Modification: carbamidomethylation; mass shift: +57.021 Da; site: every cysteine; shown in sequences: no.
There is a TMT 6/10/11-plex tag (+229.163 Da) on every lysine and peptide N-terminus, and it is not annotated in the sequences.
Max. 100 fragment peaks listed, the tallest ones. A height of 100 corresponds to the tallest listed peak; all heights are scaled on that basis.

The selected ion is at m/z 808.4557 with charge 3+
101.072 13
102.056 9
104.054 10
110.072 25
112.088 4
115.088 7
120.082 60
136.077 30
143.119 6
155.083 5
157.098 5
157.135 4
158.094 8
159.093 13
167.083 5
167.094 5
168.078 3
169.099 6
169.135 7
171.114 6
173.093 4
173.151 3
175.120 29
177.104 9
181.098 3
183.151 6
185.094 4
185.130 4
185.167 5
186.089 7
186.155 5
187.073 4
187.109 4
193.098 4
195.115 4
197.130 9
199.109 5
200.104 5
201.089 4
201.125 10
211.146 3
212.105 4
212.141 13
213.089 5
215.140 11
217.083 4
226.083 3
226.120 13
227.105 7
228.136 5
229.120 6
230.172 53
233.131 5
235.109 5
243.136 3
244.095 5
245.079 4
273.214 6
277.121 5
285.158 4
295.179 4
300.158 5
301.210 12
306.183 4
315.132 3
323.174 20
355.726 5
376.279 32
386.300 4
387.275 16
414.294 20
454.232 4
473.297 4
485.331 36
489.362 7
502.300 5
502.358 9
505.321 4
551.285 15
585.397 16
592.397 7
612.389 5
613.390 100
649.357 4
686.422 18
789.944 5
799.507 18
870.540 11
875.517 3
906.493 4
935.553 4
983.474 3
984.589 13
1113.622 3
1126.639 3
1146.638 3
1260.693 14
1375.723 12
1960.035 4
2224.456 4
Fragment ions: 101.072: Imm-Q; 102.056: Imm-E; 112.088: Imm-R-NH3; 120.082: Imm-F; 157.135: int. LA-CO; 158.094: y1-NH3; 175.120: y1; 185.130: int. LA; 186.089: int. NA; 195.115: int. PP; 200.104: int. AQ; 201.125: int. ID-CO; 226.083: int. EN-H2O; 226.120: int. QP; 229.120: int. ID; 230.172: tag ion; 244.095: int. EN; 273.214: a1; 277.121: int. FE; 300.158: int. AID; 301.210: b1; 315.132: int. ENA; 323.174: int. QPP; 386.300: a2; 387.275: y3; 414.294: b2; 454.232: int. PQID; 485.331: b3; 502.300: y4; 551.285: int. PPQID; 585.397: a4; 613.390: b4; 686.422: y6; 799.507: y7; 870.540: y8; 935.553: b7; 984.589: y9; 1113.622: y10; 1146.638: b9-NH3; 1260.693: y11; 1375.723: y12
Leading candidate: ALAQPPQIDFENALAIDVLR
Confidence: very high, 99%
PTMs: only the fixed ones
Chemical formula: C107[13C]4H180N27[15N]O32
Calculated mass: 2422.3423 Da
Mass error: +1.2 ppm
From protein: tRNA 2-selenouridine synthase (selU, Q0KEU1)
Protein positions: 182-201
Organism: Cupriavidus necator
Observed mass: 2422.345 Da

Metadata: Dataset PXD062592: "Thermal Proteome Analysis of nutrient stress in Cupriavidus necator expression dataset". The analysed material came from Cupriavidus necator H16. Cells lysed in urea or heated over a 30–100 °C gradient then lysed; tryptic digestion, TMT-10plex labelling for thermal profiling; nano-LC C18, 300 min gradient; Q Exactive positive mode, top-12 DDA HCD; MaxQuant search. Recorded for this sample: strain: H16; material: cells. The digest was prepared with trypsin. Run on Q Exactive. These are deconvoluted peaks, so an ion of higher charge, the precursor included, can appear at its 1+ m/z.